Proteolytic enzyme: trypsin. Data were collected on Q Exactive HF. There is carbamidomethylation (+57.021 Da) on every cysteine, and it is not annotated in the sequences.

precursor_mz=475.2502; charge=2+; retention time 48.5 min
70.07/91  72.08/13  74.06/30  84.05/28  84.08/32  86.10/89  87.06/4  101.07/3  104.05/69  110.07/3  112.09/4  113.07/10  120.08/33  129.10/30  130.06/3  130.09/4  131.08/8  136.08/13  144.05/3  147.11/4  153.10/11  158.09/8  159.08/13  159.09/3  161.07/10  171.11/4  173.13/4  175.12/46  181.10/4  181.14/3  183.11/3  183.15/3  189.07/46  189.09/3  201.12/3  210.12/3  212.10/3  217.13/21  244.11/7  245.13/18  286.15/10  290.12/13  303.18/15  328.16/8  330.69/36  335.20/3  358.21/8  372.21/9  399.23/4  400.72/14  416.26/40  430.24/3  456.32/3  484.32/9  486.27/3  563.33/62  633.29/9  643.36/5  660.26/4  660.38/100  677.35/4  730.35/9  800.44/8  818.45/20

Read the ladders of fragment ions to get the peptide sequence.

Since the precursor at m/z 475.2502 has charge 2+, its neutral mass is 948.486 Da.

y series, read from the C-terminus, beginning at water plus a proton (19.018):
y1 175.12: +156.10 = R
y2 303.18: +128.06 = Q
y3 416.26: +113.08 = L/I
y4 563.33: +147.07 = F
y5 660.38: +97.05 = P
y7 818.45: +158.07 = a gap consistent with A + S, or G + T
From: last y ion; to: whole peptide (MH+); difference: 131.04 = M

b series, reading in from the N-terminus, initial value a proton (1.007):
b2 189.07: +188.06 = a gap consistent with G + M, or S + T
b3 290.12: +101.05 = T

The complement of y 818.45 lies 57.02 from b 189.07: G

Spectrum assigned to MGTPFLQR (calc. 948.485 Da). Caveat: nothing in these steps tells L from I.

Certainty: near certain
Annotation: 175.12 = y1+, 303.18 = y2+, 416.26 = y3+, 563.33 = y4+, 660.38 = y5+, 330.69 = y5++, 818.45 = y7+, 189.07 = b2+, 290.12 = b3+, 158.09 = y1-NH3+, 286.15 = y2-NH3+, 399.23 = y3-NH3+, 643.36 = y5-NH3+, 372.21 = y6-H2O++, 800.44 = y7-H2O+, 400.72 = y7-H2O++, 161.07 = a2+, 131.08 = internal GT-CO, 159.08 = internal GT, 217.13 = internal PF-CO, 245.13 = internal PF, 358.21 = internal PFL, 486.27 = internal PFLQ, 70.07 = P immonium, 74.06 = T immonium, 84.05 = Q-NH3 immonium, 86.10 = L/I immonium, 101.07 = Q immonium, 104.05 = M immonium, 112.09 = R-NH3 immonium, 120.08 = F immonium